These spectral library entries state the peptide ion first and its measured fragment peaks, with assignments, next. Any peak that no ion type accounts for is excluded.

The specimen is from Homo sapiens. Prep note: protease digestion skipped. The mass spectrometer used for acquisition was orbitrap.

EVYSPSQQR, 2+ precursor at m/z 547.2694
[84.045,2] "E-H2O immonium"
[101.072,1] "Q immonium"
[102.056,2] "a1"
[136.076,41] "Y immonium"
[175.120,6] "y1"
[185.092,2] "internal-SP"
[201.124,40] "a2"
[211.108,6] "b2-H2O"
[223.108,10] "internal-YS-CO"
[229.119,15] "b2"
[233.092,2] "internal-YS-H2O"
[251.103,7] "internal-YS"
[286.151,1] "y2-NH3"
[303.179,2] "y2"
[342.674,1] "y6-H2O^2"
[374.171,5] "b3-H2O"
[392.181,2] "b3"
[431.236,2] "y3"
[433.209,1] "y7^2"
[461.201,3] "b4-H2O"
[518.267,8] "y4"
[538.761,3] "precursor-NH3^2"
[597.311,1] "y5-H2O"
[598.297,6] "y5-NH3"
[615.323,100] "y5"
[684.332,2] "y6-H2O"
[702.354,41] "y6"
[847.407,5] "y7-H2O"
[848.394,2] "y7-NH3"
[865.413,48] "y7"
Probability correct: 99%